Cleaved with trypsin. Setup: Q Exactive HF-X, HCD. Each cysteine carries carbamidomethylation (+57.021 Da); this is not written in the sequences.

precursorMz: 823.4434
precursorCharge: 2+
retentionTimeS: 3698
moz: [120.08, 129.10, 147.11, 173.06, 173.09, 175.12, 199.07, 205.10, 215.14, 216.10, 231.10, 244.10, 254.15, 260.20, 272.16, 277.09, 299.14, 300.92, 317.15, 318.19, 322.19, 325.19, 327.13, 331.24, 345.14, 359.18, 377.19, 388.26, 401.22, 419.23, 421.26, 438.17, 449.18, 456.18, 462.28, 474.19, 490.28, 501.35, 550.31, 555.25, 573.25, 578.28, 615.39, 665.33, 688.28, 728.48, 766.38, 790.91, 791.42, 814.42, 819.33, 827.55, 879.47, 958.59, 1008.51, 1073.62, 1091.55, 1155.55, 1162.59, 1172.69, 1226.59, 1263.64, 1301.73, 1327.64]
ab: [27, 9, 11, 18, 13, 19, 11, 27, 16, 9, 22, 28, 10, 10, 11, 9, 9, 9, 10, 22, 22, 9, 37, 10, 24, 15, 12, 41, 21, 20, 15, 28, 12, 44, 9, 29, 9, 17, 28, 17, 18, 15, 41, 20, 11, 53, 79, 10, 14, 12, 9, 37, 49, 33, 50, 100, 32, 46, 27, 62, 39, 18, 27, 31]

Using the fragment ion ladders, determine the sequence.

For the precursor at m/z 823.4434 in charge state 2+, the neutral mass is 1644.872 Da.

y series, C-terminal residue first, counted from water plus a proton (19.018):
y1 147.11: +128.09 = K
y2 260.20: +113.09 = L/I
y3 331.24: +71.04 = A
y4 388.26: +57.02 = G
y5 501.35: +113.09 = L/I
y6 615.39: +114.04 = N
y7 728.48: +113.09 = L/I
y8 827.55: +99.07 = V
y9 958.59: +131.04 = M
y10 1073.62: +115.03 = D
y11 1172.69: +99.07 = V
y12 1301.73: +129.04 = E
Step from the last y ion to MH+: 344.15 = an unassigned stretch

With a proton (1.007) as the starting point, the b ladder from the N-terminus reads:
b2 173.06: +172.05 = a gap that could be D + G
b3 244.10: +71.04 = A
b4 345.14: +101.04 = T
b5 474.19: +129.05 = E
b6 573.25: +99.06 = V
b7 688.28: +115.03 = D
b8 819.33: +131.05 = M

Partial sequence: [172.05 Da]ATEVDMVLNLGALK. L stands for leucine or isoleucine, which have the same mass.

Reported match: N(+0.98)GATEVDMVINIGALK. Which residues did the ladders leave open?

N(+0.98)G weighs 172.048, for the gap of 172.05.
Its calculated mass is 1644.839 Da, and the precursor gives 1644.872.

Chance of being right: 0.99
Fragment assignments:
m/z 129.10: y1-H2O+
m/z 147.11: y1+
m/z 173.06: b2+
m/z 173.09: internal AT
m/z 216.10: a3+
m/z 231.10: internal TE
m/z 244.10: b3+
m/z 260.20: y2+
m/z 317.15: a4+
m/z 327.13: b4-H2O+
m/z 331.24: y3+
m/z 345.14: b4+
m/z 388.26: y4+
m/z 456.18: b5-H2O+
m/z 474.19: b5+
m/z 501.35: y5+
m/z 555.25: b6-H2O+
m/z 573.25: b6+
m/z 615.39: y6+
m/z 688.28: b7+
m/z 728.48: y7+
m/z 819.33: b8+
m/z 827.55: y8+
m/z 958.59: y9+
m/z 1073.62: y10+
m/z 1172.69: y11+
m/z 1301.73: y12+